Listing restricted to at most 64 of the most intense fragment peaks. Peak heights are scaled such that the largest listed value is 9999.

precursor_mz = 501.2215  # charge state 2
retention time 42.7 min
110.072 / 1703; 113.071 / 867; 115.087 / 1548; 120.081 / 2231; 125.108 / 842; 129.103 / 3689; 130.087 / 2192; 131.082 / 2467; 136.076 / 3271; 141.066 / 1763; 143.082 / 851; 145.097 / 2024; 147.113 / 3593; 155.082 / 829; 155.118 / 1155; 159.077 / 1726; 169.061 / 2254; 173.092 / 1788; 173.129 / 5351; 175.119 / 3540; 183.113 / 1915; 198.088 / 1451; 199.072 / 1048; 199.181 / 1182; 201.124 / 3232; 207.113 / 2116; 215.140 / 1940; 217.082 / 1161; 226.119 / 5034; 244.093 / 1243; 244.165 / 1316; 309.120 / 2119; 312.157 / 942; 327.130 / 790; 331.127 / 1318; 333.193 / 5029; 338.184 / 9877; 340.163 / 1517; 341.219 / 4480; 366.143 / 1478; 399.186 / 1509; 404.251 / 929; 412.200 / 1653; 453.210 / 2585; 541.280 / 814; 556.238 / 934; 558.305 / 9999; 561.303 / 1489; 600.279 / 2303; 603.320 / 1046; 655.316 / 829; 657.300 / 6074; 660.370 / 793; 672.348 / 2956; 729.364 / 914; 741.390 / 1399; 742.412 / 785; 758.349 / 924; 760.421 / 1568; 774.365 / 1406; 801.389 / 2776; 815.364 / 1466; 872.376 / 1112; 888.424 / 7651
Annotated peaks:
F immonium 120.08
Y immonium 136.08
a2 159.08
b2-H2O 169.06
y1 175.12
b3 244.09
b4-H2O 327.13
y2 338.18
y7-H2O^2 399.19
y3 453.21
y4 600.28
y5 657.30
y6 758.35
y7 815.36
Possible peptides: {"EGGTGFDYR": "high, 99%"}
Chemical formula: C43H60N12O16 | Theoretical neutral mass: 1000.4250 Da | Error: +3.4 ppm | Backbone bonds with an ion: 7 of 8 | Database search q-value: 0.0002 | Protein: 1,4-alpha-glucan branching enzyme (A0A8R2GAR6) | Taxon: Bombyx mori | Precursor neutral mass: 1000.428 Da

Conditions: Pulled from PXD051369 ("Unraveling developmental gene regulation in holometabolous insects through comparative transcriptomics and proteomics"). Sample species: Bombyx mori. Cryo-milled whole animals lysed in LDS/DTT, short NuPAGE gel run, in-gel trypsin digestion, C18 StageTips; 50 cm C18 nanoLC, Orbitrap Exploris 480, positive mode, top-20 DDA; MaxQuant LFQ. Digestion protease: trypsin. Spectra were recorded on Orbitrap Exploris 480 using HCD fragmentation.